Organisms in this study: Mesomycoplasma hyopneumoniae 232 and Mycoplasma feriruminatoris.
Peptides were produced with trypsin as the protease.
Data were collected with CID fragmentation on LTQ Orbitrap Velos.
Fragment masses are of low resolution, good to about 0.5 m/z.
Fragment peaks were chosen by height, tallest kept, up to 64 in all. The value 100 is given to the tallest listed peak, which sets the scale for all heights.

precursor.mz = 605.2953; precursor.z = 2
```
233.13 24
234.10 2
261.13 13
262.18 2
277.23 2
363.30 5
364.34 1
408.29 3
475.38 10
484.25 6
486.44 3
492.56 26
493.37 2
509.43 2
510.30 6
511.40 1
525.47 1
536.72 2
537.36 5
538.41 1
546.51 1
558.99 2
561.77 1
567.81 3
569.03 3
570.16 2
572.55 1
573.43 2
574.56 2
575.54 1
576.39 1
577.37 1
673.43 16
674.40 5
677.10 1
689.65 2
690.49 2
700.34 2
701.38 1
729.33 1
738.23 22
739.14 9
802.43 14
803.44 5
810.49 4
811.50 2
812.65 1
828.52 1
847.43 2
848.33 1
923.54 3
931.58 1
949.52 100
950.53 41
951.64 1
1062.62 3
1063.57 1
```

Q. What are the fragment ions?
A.
a2: 233.13
b2: 261.13
y3: 363.30
y3+i: 364.34
b3: 408.29
y7^2: 475.38
y4: 510.30
y4+i: 511.40
b4: 537.36
b4+i: 538.41
y5: 673.43
y5+i: 674.40
y6: 802.43
y6+i: 803.44
y7: 949.52
y7+i: 950.53
y8: 1062.62

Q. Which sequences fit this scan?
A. FIFEYFSEK (prob. 99%)

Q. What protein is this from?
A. Pr1 (Q49521, Mesomycoplasma hyopneumoniae), residues 37 to 45.

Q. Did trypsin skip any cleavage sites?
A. No.